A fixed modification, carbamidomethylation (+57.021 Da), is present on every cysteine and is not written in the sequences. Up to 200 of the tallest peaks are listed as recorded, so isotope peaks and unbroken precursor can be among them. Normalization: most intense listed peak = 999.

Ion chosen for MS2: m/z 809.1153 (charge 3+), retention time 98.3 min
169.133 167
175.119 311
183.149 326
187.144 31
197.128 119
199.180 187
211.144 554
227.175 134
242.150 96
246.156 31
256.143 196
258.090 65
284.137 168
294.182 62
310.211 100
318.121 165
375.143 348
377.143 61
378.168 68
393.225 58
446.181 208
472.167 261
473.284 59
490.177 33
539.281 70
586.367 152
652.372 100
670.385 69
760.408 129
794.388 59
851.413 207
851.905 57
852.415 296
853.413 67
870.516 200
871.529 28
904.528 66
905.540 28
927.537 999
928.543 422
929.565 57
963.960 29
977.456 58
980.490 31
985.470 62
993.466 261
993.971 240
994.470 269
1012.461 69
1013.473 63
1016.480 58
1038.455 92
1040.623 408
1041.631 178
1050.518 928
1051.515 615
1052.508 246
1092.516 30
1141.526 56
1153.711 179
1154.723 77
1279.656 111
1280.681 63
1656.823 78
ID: LLGDGTIPCMTIILGGNLIQGLR [highly likely]
Chemical formula: C106H185N29O31S2; Mass error: +0.3 ppm; Matched intensity: 32%; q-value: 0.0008; Measured neutral mass: 2424.324 Da; Order taken from the database: G3-I12, G16-L18, Q20-L22
Identified fragments: {"175.119": "y1", "199.180": "a2", "227.175": "b2", "473.284": "y4", "490.177": "internal-PCMT", "539.281": "b6-18", "586.367": "y5", "652.372": "b7-18", "870.516": "y8", "927.537": "y9", "928.543": "y9+i", "1040.623": "y10", "1041.631": "y10+i", "1153.711": "y11", "1154.723": "y11+i"}

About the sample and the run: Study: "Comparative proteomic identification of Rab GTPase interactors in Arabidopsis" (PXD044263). The material is from Arabidopsis thaliana. The study sought candidate interactors of post-Golgi Rab GTPases in Arabidopsis roots. GFP-tagged RAB-A5c, RAB-A2a and RAB-G3f were pulled down with anti-GFP beads from crosslinked microsomes, with untagged wild-type Col-0 plants as control, about three replicates per line. Interactor lists were ranked by comparing the proteomes. Conditions of this sample: strain: Col-0; material: roots; treatment: naphthyl acetic acid; dose: 5 µM; time: 3 days after treatment (17 days growth); medium: 0.3x Murashige and Skoog, 1% sucrose, liquid; extract: anti-GFP co-immunoprecipitation of crosslinked microsomes. The digestion used trypsin. Which instrument? Q Exactive.